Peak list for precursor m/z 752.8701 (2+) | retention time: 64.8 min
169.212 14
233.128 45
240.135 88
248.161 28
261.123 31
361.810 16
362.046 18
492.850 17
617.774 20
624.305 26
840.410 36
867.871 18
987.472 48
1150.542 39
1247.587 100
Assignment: EKPYFSENYVTK
Estimated confidence: probable, 90%
Lower-ranked matches: none close
Formula: C70H101N15O22
Share of listed intensity explained: 81%
Bonds covered: 5 of 11
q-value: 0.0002
Organism: Aquifex aeolicus
Precursor neutral mass: 1503.726 Da
Stretches of unproven order: E1-K2, S6-V10, T11-K12
Fragment ions: int(PY-CO) (233.128), b(2)-H2O (240.135), y(2) (248.161), int(PY) (261.123), y(10)++ (624.305), y(7) (840.410), y(8) (987.472), y(9) (1150.542), y(10) (1247.587)

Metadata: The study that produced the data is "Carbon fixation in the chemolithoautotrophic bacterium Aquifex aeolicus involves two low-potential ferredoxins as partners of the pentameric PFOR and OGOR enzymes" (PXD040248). The sample under study is from Aquifex aeolicus. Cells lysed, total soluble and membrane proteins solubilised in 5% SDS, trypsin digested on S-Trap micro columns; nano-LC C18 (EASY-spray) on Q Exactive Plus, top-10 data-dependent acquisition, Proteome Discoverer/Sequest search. Recorded for this sample: strain: VF5; material: cells; medium: SME mineral medium with H2/CO2 and thiosulfate; time: late exponential phase; extract: soluble fraction. Digestion was done with trypsin. How were the ions fragmented? By HCD.